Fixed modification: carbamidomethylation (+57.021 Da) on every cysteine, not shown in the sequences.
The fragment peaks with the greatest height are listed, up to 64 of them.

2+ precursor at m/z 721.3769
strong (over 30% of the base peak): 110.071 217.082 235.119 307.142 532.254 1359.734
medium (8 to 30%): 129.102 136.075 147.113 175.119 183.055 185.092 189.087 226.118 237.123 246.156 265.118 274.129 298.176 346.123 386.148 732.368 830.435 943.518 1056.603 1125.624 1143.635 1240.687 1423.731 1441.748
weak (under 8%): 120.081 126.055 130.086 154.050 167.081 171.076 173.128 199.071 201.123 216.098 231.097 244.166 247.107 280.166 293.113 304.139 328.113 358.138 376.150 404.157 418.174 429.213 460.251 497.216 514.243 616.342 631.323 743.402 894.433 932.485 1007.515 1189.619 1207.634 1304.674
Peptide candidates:
1) HPSILSTM[Oxidation]IAEAR (confidence 99%)
Modified residues: oxidation on M8
Calculated monoisotopic mass: 1440.7395 Da
Bond coverage: 5 of 12
Order not shown by the fragments: H1-P2, S3-I4, S6-E11
Fragment matches: 110.071 is imm. H, 175.119 is y1, 235.119 is b2, 246.156 is y2, 280.166 is PSI-H2O internal, 298.176 is PSI internal, 304.139 is b3-H2O, 429.213 is y4-NH3, 743.402 is y7-CH4SO, 830.435 is y8-CH4SO, 894.433 is y8, 943.518 is y9-CH4SO, 1007.515 is y9, 1056.603 is y10-CH4SO, 1143.635 is y11-CH4SO, 1189.619 is y11-H2O, 1207.634 is y11, 1240.687 is y12-CH4SO, 1441.748 is parent

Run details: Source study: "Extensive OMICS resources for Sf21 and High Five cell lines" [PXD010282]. The study's record names Spodoptera frugiperda and Trichoplusia ni. Recorded for this sample: strain: Sf21; material: cells; extract: tryptic peptides, high pH reversed-phase prefractionated; method: MaxQuant Andromeda peak list, HCD FTMS. The protease here was trypsin. Fragment m/z values are singly charged equivalents where a charge could be assigned, and as recorded otherwise.